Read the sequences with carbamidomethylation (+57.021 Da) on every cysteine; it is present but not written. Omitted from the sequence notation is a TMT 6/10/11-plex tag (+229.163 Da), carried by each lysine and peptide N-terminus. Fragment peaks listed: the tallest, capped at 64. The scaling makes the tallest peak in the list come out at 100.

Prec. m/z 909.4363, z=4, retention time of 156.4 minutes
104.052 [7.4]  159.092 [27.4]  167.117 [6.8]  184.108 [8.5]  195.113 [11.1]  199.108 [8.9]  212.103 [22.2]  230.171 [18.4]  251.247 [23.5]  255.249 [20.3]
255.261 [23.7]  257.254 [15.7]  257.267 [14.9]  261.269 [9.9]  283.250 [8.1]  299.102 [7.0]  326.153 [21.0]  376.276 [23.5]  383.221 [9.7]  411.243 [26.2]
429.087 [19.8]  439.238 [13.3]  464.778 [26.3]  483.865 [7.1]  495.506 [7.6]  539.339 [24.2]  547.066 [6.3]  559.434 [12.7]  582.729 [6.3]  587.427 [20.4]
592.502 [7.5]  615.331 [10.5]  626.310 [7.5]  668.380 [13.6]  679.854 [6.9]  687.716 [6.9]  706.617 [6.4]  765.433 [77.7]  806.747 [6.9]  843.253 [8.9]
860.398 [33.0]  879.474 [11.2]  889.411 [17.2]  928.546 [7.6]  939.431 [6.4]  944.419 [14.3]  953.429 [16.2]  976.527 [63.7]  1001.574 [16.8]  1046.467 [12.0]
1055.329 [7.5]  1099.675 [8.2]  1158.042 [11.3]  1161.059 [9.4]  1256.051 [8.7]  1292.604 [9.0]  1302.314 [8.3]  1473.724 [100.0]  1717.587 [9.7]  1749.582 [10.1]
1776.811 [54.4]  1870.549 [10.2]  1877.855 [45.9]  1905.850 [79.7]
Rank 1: KPEDWDEDMDGEWEPPMIPNPEYK
ID confidence: 99%
Mods: only the fixed ones | Molecular formula: C155[13C]12H243N32[15N]3O51S2 | Share of listed intensity explained: 68% | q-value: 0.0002 | Source protein: Calreticulin (A0A3Q2G0E5) | Protein's organism: Cyprinodon variegatus | Neutral mass: 3633.716 Da
Ion assignments: 104.052 [immonium M]; 159.092 [immonium W]; 167.117 [int. PP-CO]; 184.108 [int. PN-CO]; 195.113 [int. PP]; 212.103 [int. PN]; 230.171 [whole tag]; 326.153 [int. PPM]; 376.276 [y(1)]; 383.221 [y(4)++]; 439.238 [int. PPMI]; 464.778 [b(4)++]; 539.339 [y(2)]; 559.434 [a(1)]; 587.427 [b(1)]; 615.331 [b(6)++]; 668.380 [y(3)]; 679.854 [b(7)++]; 765.433 [y(4)]; 860.398 [b(10)++]; 879.474 [y(5)]; 928.546 [b(4)]; 944.419 [b(12)-H2O++]; 953.429 [b(12)++]; 976.527 [y(6)]; 1046.467 [b(13)++]; 1473.724 [b(8)]; 1776.811 [b(11)]; 1877.855 [a(12)]; 1905.850 [b(12)]

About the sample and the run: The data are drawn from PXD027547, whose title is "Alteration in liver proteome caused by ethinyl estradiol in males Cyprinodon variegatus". The origin of the sample is Cyprinodon variegatus. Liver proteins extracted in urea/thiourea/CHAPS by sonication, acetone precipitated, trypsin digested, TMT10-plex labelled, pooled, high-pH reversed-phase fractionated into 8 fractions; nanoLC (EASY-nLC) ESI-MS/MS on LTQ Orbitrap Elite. Sample details: run type: fraction series; material: liver; sex: male; TMT mix: 5 ethinyl estradiol 100 ng/L pools and 5 solvent control (DMSO) pools; time: 7 days exposure. Protease: trypsin. Acquisition instrument: LTQ Orbitrap Elite.